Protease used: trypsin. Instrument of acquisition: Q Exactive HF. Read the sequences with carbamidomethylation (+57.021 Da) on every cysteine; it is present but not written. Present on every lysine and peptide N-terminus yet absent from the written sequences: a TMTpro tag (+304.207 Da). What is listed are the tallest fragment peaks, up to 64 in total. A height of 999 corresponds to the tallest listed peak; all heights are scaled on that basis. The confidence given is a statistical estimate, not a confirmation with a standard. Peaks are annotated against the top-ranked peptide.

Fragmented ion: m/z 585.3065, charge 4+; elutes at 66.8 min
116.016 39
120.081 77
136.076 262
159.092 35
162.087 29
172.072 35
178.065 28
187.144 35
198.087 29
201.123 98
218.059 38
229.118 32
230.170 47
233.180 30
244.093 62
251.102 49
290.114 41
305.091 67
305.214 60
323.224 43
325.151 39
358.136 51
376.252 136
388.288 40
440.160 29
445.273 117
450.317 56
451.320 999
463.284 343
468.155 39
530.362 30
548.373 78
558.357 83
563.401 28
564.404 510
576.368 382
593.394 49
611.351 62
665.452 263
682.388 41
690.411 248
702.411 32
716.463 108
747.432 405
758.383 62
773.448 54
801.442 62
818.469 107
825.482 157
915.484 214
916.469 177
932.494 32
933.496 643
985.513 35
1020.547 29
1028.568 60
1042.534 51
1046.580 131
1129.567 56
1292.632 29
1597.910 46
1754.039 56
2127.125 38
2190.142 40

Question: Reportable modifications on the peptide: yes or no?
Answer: The answer is no.

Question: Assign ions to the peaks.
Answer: 451.320 [y(1) +K], 564.404 [y(2) +L], 665.452 [y(3) +T], 825.482 [y(4) +C], 985.513 [y(5) +C], 1042.534 [y(6) +G], 1129.567 [y(7) +S], 1292.632 [y(8) +Y], 376.252 [b(1) +A], 463.284 [b(2) +S], 576.368 [b(3) +L], 690.411 [b(4) +N], 747.432 [b(5) +G], 818.469 [b(6) +A], 933.496 [b(7) +D], 1046.580 [b(8) +I], 445.273 [b(2)-18], 558.357 [b(3)-18], 801.442 [b(6)-17], 915.484 [b(7)-18], 916.469 [b(7)-17], 1028.568 [b(8)-18], 548.373 [a(3)], 172.072 [internal NG], 201.123 [internal SL], 218.059 [internal GC], 229.118 [internal DI], 244.093 [internal GAD], 251.102 [internal YS], 305.091 [internal SGC], 358.136 [internal NGAD], 468.155 [internal YSGC], 136.076 [imm. Y], 305.214 [whole tag]

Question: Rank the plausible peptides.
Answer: ASLNGADIYSGCCTLK, very high

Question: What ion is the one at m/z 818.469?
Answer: m/z 818.469 = b(6); the first 6 residues (ASLNGA), charge 1+.

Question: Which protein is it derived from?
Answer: Heterogeneous nuclear ribonucleoprotein L (Hnrnpl, F1LQ48), residues 246 to 261.

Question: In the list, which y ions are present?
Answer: y1, y2, y3, y4, y5, y6, y7 and y8.

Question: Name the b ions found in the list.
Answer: b1, b2, b3, b4, b5, b6, b7 and b8.